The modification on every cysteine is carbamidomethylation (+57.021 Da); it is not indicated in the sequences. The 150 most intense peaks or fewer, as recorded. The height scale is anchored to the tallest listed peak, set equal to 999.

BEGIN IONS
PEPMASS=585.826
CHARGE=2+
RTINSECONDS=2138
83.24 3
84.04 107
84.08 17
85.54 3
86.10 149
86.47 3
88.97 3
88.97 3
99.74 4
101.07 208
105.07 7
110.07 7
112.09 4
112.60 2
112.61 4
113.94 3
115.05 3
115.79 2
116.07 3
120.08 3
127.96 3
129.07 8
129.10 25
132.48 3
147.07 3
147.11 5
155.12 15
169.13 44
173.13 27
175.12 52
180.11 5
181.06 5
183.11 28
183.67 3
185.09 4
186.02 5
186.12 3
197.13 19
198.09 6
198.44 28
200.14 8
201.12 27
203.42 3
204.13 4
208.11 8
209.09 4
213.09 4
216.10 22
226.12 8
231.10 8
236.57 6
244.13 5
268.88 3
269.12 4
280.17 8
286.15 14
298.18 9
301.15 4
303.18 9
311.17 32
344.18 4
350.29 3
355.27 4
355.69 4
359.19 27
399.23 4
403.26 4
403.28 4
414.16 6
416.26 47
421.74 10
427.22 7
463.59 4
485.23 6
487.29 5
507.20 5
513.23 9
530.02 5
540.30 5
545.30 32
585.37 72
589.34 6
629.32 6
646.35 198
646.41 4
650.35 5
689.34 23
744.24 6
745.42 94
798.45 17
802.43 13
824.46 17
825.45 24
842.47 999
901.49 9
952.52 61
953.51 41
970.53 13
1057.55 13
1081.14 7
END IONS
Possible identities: {"LSQPVTELQR": "99%"}
Elemental formula: C50H87N15O17; Share of listed intensity explained: 83%; Backbone bonds with an ion: 9 of 9; Order taken from the database: none
Annotated peaks: 84.04 [E-18 immonium], 86.10 [L/I immonium], 101.07 [Q immonium], 112.09 [R-17 immonium], 169.13 [internal PV-28], 173.13 [a2], 175.12 [y1], 183.11 [b2-18], 197.13 [internal PV], 198.09 [internal SQ-18], 201.12 [b2], 213.09 [internal TE-18], 216.10 [internal SQ], 226.12 [internal QP], 231.10 [internal TE], 280.17 [internal PVT-18], 286.15 [y2-17], 298.18 [internal PVT], 303.18 [y2], 311.17 [b3-18], 344.18 [internal TEL], 399.23 [y3-17], 416.26 [y3], 421.74 [y7^2], 427.22 [internal PVTE], 540.30 [internal PVTEL], 545.30 [y4], 629.32 [y5-17], 646.35 [y5], 745.42 [y6], 824.46 [y7-18], 825.45 [y7-17], 842.47 [y7], 952.52 [y8-18], 953.51 [y8-17], 970.53 [y8], 1057.55 [y9]

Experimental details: Sample source (organism): Schistosoma mansoni. Sample details: material: esophageal fragment of adult worm; time: adult, 45 days after mouse infection. Proteins were subjected to digestion with trypsin. The measurements were made on Q Exactive HF.